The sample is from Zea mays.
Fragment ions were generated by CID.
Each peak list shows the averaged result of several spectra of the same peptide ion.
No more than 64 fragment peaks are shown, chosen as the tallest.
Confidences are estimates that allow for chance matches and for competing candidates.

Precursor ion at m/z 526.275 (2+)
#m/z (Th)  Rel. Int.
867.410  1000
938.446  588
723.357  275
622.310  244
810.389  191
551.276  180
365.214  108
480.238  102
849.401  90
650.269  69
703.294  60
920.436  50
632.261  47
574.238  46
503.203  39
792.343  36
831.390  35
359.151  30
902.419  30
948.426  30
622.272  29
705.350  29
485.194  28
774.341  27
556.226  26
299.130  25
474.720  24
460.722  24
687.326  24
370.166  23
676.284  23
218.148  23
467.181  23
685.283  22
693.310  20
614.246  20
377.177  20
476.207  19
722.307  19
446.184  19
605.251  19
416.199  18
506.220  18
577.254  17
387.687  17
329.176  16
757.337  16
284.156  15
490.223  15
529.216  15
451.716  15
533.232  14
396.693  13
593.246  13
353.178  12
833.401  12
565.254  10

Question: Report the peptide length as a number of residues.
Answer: The peptide is 11 residues long.

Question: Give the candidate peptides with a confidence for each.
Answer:
* LAGSTAADFAK, probability 99%

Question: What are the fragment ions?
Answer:
* 218.148 = y2
* 329.176 = b4
* 353.178 = y7-H2O^2+
* 359.151 = int. TAAD
* 365.214 = y3
* 396.693 = y8-H2O^2+
* 460.722 = y10-H2O^2+
* 480.238 = y4
* 551.276 = y5
* 622.310 = y6
* 687.326 = b8
* 705.350 = y7-H2O
* 723.357 = y7
* 810.389 = y8
* 849.401 = y9-H2O
* 867.410 = y9
* 920.436 = y10-H2O
* 938.446 = y10

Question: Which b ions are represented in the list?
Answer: b4 and b8.

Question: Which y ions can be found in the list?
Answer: y2, y3, y4, y5, y6, y7, y8, y9 and y10.